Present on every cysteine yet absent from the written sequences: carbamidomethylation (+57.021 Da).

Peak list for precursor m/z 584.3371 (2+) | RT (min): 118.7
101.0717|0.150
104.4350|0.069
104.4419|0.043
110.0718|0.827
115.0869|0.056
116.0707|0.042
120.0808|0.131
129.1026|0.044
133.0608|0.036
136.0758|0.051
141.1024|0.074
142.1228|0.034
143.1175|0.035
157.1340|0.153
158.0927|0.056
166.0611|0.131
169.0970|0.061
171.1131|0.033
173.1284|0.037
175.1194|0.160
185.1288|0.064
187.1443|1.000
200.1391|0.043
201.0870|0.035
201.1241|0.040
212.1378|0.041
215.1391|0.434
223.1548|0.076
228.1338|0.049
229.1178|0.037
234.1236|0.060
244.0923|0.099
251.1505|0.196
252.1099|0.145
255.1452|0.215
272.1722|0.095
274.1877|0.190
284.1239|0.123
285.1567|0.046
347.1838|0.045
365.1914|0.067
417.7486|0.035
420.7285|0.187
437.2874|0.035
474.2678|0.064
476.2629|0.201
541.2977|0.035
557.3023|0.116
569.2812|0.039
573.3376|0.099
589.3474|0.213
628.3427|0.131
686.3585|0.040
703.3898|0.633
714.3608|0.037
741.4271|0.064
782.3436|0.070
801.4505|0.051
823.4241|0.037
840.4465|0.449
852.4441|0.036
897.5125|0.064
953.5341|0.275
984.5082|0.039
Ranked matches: {"TIIHNLGFPR": "99%"}
Mods: none
Molecular formula: C54H86N16O13
Calculated monoisotopic mass: 1166.6560 Da
Mass error: +3.1 ppm
Protein: 5-methyltetrahydropteroyltriglutamate--homocysteine methyltransferase (metE, Q7WKM7)
Protein's organism: Bordetella bronchiseptica
Observed mass: 1166.660 Da
Identified fragments: 175.12 y1 | 272.17 y2 | 476.26 y4 | 589.35 y5 | 703.39 y6 | 840.45 y7 | 420.73 y7++ | 953.53 y8 | 215.14 b2 | 158.09 y1-NH3 | 255.15 y2-NH3 | 686.36 y6-NH3 | 823.42 y7-NH3 | 187.14 a2 | 143.12 LG-CO internal | 171.11 LG internal | 200.14 NL-CO internal | 223.15 IH-CO internal | 228.13 NL internal | 251.15 IH internal | 252.11 HN internal | 285.16 NLG internal | 365.19 IHN internal | 110.07 imm H | 120.08 imm F

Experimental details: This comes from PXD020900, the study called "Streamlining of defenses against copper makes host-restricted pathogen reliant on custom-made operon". Source species: Bordetella bronchiseptica. Sample details: material: cells; medium: Stainer-Scholte medium. The digest was prepared with trypsin. The instrument in this experiment was Q Exactive.